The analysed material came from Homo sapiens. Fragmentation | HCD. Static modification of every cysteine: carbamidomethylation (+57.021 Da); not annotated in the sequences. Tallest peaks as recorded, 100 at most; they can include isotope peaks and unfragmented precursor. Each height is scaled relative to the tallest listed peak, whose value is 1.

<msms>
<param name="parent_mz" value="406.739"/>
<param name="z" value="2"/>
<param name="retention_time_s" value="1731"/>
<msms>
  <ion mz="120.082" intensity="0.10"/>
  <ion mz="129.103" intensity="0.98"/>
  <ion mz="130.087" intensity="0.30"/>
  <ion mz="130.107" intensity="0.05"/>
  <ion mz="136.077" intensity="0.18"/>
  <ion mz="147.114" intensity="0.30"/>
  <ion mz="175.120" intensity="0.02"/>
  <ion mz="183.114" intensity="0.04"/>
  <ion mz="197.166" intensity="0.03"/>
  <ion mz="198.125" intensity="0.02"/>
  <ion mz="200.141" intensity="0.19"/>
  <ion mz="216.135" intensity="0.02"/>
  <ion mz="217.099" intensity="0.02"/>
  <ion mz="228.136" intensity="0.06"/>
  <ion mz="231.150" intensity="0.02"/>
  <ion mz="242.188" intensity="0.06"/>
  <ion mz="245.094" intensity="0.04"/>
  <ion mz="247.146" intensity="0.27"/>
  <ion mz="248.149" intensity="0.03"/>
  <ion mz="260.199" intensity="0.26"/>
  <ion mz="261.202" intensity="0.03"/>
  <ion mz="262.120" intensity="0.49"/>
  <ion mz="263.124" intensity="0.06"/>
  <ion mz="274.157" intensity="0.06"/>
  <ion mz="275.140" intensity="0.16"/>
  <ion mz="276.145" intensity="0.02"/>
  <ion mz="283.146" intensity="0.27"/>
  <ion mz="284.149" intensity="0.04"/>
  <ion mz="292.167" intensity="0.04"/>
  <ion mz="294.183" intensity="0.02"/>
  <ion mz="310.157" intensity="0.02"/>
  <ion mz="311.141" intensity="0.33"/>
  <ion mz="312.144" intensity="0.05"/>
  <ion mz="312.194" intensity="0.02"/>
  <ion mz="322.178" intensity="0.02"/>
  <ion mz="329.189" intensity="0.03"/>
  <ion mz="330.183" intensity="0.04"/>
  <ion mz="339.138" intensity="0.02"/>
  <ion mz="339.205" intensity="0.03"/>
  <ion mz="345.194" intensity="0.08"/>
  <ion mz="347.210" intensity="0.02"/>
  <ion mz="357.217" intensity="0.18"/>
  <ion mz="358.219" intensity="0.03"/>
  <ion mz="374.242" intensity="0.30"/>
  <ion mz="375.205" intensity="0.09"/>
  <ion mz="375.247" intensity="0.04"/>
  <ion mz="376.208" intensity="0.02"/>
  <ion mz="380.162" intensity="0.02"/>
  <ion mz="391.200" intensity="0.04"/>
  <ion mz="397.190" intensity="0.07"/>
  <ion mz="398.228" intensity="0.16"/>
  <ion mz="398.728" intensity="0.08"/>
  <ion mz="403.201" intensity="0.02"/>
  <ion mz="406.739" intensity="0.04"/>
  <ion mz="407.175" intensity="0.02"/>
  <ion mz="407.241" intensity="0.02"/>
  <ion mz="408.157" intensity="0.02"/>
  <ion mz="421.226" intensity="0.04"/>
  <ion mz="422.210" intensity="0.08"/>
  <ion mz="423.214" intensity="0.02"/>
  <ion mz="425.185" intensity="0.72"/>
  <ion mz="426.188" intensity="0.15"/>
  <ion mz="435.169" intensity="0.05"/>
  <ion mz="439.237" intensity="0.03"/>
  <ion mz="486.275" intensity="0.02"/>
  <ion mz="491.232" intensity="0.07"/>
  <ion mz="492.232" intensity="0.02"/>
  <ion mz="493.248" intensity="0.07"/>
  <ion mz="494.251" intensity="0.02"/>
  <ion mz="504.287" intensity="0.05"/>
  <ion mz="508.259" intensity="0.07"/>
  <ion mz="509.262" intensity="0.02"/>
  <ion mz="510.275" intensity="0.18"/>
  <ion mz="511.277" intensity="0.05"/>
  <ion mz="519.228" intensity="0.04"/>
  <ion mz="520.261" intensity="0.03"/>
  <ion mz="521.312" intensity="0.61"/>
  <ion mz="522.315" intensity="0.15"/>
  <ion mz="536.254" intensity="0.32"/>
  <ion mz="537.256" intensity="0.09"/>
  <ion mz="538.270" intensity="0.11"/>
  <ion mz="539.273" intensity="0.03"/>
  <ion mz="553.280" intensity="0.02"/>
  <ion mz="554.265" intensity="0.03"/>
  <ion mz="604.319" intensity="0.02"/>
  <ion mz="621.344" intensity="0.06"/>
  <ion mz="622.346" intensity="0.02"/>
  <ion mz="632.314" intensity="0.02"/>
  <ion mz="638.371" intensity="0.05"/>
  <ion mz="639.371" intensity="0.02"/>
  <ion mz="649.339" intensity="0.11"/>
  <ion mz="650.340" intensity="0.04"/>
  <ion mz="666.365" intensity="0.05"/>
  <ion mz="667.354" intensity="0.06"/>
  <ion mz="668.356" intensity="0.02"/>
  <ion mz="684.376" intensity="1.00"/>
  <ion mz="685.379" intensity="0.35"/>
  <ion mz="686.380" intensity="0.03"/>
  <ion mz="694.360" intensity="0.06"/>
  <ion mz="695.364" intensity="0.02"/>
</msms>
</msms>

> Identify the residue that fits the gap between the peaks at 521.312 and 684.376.
The difference is 163.064, which corresponds to tyrosine (Y), residue mass 163.063.

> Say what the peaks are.
y5 at 684.376, y1-H2O at 129.103, YFN internal at 425.185, y4 at 521.312, FN internal at 262.120, y5 isotope at 685.379, YF internal at 311.141, b4-NH3 at 536.254, y1 at 147.114, y1-NH3 at 130.087, y3 at 374.242, YF-CO internal at 283.146, y2 at 260.199, NI-CO internal at 200.141, imm(Y) at 136.077, y3-NH3 at 357.217, precursor-NH3++ at 398.228, b2-NH3 at 275.140, y4 isotope at 522.315, YFN internal isotope at 426.188, b5-NH3 at 649.339, YFNI internal at 538.270, imm(F) at 120.082, FNI internal at 375.205, b4-NH3 isotope at 537.256, b3-NH3 at 422.210, precursor-NH3++ isotope at 398.728, y2-H2O at 242.188, b2-H2O at 274.157, NI internal at 228.136, y5-NH3 at 667.354, FN internal isotope at 263.124, y1-H2O isotope at 130.107, y4-NH3 at 504.287, YF internal isotope at 312.144, a5 at 638.371, b5 at 666.365, b3-H2O at 421.226, YF-CO internal isotope at 284.149, precursor++ at 406.739, y3 isotope at 375.247, b2 at 292.167, b5-NH3 isotope at 650.340, b3 at 439.237, YFNI internal isotope at 539.273, y2 isotope at 261.202, y3-NH3 isotope at 358.219, y5 2nd isotope at 686.380, b4 at 553.280, precursor++ isotope at 407.241, b2-NH3 isotope at 276.145, a5 isotope at 639.371, b3-NH3 isotope at 423.214, FNI internal isotope at 376.208, y5-NH3 isotope at 668.356

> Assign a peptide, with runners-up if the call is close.
1) KYFNIK (99%)